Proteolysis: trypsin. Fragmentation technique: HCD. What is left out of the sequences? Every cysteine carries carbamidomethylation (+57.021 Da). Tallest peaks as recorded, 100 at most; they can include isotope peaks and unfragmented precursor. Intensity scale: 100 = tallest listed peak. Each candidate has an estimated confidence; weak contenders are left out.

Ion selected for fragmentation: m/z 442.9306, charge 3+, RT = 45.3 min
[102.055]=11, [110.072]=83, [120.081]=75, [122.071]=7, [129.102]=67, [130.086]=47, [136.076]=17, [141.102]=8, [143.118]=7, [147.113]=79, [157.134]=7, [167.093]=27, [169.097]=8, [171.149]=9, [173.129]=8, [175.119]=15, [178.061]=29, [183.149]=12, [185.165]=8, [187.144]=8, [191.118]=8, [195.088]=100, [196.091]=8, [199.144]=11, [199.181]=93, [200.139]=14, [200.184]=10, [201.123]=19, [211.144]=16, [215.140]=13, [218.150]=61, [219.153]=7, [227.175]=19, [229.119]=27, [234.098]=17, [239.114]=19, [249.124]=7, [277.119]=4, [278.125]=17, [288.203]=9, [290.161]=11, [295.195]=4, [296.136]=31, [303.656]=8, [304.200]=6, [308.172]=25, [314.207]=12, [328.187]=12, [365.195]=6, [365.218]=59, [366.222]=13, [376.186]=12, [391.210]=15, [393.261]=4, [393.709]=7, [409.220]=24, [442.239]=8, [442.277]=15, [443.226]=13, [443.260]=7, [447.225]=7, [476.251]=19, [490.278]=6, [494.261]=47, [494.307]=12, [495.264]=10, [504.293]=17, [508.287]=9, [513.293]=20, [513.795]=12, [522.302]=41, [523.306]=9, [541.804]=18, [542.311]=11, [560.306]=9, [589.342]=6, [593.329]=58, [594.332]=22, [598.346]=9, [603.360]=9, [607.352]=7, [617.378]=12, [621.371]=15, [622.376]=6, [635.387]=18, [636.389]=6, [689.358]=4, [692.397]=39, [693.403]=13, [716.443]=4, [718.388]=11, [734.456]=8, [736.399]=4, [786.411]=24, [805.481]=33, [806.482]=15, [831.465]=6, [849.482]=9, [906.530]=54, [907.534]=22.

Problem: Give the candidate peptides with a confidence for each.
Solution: LLGHTLVVEFAK [0.99]

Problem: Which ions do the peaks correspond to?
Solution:
147.113 → y(1)
218.150 → y(2)
365.218 → y(3)
494.261 → y(4)
593.329 → y(5)
692.397 → y(6)
805.481 → y(7)
906.530 → y(8)
607.352 → y(11)++
227.175 → b(2)
522.302 → b(5)
635.387 → b(6)
734.456 → b(7)
129.102 → y(1)-H2O
130.086 → y(1)-NH3
200.139 → y(2)-H2O
201.123 → y(2)-NH3
476.251 → y(4)-H2O
513.293 → y(9)-H2O++
541.804 → y(10)-H2O++
598.346 → y(11)-H2O++
504.293 → b(5)-H2O
617.378 → b(6)-H2O
716.443 → b(7)-H2O
199.181 → a(2)
494.307 → a(5)
167.093 → int. GH-CO
171.149 → int. VV-CO
187.144 → int. TL-CO
195.088 → int. GH
199.144 → int. VV
215.140 → int. TL
229.119 → int. VE
239.114 → int. HT
249.124 → int. EF-CO
277.119 → int. EF
278.125 → int. GHT-H2O
296.136 → int. GHT
308.172 → int. LGH
314.207 → int. TLV
328.187 → int. VVE
376.186 → int. VEF
409.220 → int. LGHT
447.225 → int. VEFA
102.055 → imm E
110.072 → imm H
120.081 → imm F
196.091 → int. GH 13C
200.184 → a(2) 13C
219.153 → y(2) 13C
366.222 → y(3) 13C
495.264 → y(4) 13C
513.795 → y(9)-H2O++ 13C
523.306 → b(5) 13C
594.332 → y(5) 13C
636.389 → b(6) 13C
693.403 → y(6) 13C
806.482 → y(7) 13C
907.534 → y(8) 13C

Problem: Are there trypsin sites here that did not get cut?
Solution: None were missed.

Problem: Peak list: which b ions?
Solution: b2, b5, b6 and b7.

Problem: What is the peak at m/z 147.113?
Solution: You are looking at y(1) at m/z 147.113, which corresponds to the last residue (K), charge 1+.

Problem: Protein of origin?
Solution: RNA-binding region-containing protein 3 (RNPC3, Q96LT9, Homo sapiens), residues 90 to 101.